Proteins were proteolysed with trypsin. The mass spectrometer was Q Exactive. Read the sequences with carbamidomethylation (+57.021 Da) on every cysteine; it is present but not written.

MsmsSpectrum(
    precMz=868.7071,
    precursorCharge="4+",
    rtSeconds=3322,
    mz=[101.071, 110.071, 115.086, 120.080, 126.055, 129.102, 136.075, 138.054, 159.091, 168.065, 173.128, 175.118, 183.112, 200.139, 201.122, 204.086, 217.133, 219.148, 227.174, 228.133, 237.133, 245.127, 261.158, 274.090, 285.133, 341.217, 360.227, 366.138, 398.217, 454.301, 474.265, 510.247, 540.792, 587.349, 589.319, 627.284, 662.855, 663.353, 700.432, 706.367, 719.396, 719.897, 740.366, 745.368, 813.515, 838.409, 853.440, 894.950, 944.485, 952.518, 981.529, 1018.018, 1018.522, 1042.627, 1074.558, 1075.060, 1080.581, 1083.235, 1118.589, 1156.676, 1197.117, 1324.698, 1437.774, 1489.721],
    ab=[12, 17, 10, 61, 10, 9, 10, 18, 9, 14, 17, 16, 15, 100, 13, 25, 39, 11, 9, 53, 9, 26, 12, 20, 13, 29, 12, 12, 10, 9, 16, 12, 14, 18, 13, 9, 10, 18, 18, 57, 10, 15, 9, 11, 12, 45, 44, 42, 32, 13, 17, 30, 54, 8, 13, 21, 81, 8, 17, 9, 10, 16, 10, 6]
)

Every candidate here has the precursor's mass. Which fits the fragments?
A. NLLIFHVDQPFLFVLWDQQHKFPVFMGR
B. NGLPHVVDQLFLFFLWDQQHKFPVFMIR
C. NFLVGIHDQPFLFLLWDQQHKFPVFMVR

Final answer: A, NLLIFHVDQPFLFVLWDQQHKFPVFMGR. How many b and y ions match? 24 for A, 2 for B and 2 for C.

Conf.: near certain
Identified fragments: 175.118 -> y1 | 510.247 -> y4 | 706.367 -> y6 | 853.440 -> y7 | 981.529 -> y8 | 1118.589 -> y9 | 1489.721 -> y12 | 745.368 -> y12(2+) | 838.409 -> y13(2+) | 894.950 -> y14(2+) | 944.485 -> y15(2+) | 1018.018 -> y16(2+) | 1074.558 -> y17(2+) | 228.133 -> b2 | 341.217 -> b3 | 454.301 -> b4 | 952.518 -> b8 | 1080.581 -> b9 | 540.792 -> b9(2+) | 589.319 -> b10(2+) | 1324.698 -> b11 | 662.855 -> b11(2+) | 1437.774 -> b12 | 719.396 -> b12(2+) | 200.139 -> a2 | 217.133 -> int. PF-28 | 227.174 -> int. LL | 237.133 -> int. HV | 245.127 -> int. PF | 261.158 -> int. IF | 285.133 -> int. FH | 360.227 -> int. LFV | 398.217 -> int. IFH | 101.071 -> imm. Q | 110.071 -> imm. H | 120.080 -> imm. F | 159.091 -> imm. W | 719.897 -> b12(2+) iso1 | 1018.522 -> y16(2+) iso1 | 1075.060 -> y17(2+) iso1